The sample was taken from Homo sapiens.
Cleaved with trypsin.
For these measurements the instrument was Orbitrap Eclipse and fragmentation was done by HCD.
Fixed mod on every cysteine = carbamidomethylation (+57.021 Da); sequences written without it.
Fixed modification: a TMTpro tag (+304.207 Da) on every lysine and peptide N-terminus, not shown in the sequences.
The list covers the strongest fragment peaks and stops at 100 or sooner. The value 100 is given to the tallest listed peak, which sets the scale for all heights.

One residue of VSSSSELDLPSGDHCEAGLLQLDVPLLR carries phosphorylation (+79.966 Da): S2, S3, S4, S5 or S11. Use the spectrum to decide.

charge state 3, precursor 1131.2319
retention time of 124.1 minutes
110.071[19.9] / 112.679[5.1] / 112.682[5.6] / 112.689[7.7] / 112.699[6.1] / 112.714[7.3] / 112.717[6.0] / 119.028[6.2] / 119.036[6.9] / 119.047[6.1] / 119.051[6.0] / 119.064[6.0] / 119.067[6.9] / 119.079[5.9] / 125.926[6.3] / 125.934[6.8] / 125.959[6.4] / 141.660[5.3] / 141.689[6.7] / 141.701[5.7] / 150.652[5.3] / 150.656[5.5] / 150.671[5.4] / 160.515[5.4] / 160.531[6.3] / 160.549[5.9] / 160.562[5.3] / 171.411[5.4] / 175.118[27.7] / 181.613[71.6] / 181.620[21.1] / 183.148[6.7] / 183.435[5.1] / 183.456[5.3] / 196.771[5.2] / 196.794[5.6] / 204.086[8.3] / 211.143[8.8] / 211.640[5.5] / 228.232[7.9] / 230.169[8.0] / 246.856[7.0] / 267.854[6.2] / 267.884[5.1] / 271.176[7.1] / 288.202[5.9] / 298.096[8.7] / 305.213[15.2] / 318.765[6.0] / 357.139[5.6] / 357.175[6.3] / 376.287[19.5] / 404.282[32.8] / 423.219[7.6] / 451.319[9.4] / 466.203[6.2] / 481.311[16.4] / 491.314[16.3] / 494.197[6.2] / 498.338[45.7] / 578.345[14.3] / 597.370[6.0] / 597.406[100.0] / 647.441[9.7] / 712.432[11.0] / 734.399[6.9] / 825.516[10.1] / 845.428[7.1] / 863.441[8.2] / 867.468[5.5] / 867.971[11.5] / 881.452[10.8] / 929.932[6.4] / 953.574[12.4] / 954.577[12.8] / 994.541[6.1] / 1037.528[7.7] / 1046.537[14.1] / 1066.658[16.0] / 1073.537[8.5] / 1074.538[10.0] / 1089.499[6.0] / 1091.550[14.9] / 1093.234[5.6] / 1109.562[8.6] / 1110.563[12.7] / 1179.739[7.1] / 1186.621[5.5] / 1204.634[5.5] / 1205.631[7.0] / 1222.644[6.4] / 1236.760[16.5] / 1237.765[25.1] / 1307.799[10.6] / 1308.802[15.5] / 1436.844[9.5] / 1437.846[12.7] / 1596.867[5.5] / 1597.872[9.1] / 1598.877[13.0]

Putting the modification on S11 matches b6 at 881.452, b8 at 1109.562 and b9 at 1222.644; putting it on S5 does not. For b6 at 881.452, b8 at 1109.562 and b9 at 1222.644, S11 gives a match and placement on S4 gives none. The fragment evidence, b3 at 578.345, b6 at 881.452 and b8 at 1109.562, agrees with S11 but not with S3. The modification is on S11: VSSSSELDLPS[+79.9663]GDHCEAGLLQLDVPLLR.

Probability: 95%
Annotated peaks:
y5: 597.406
y4: 498.338
b1: 404.282
y1: 175.118
y11 13C: 1237.765
imm(H): 110.071
a1: 376.287
y11: 1236.760
y4-NH3: 481.311
b2: 491.314
y9: 1066.658
y12 13C: 1308.802
whole tag: 305.213
b8-H2O: 1091.550
b3: 578.345
y14 13C2: 1598.877
y8 13C: 954.577
y13 13C: 1437.846
y8: 953.574
y6: 712.432
b6: 881.452
y12: 1307.799
y7: 825.516
y13: 1436.844
y14 13C: 1597.872
int LP: 211.143
int HC: 298.096
b8: 1109.562
b6-H2O: 863.441
y10: 1179.739
y2-NH3: 271.176
b9-H2O 13C: 1205.631
b5-H2O: 734.399
int LP-CO: 183.148
b9: 1222.644
int QLD: 357.175
b7: 994.541
y2: 288.202
y14: 1596.867
y15(2+): 867.468
b9-H2O: 1204.634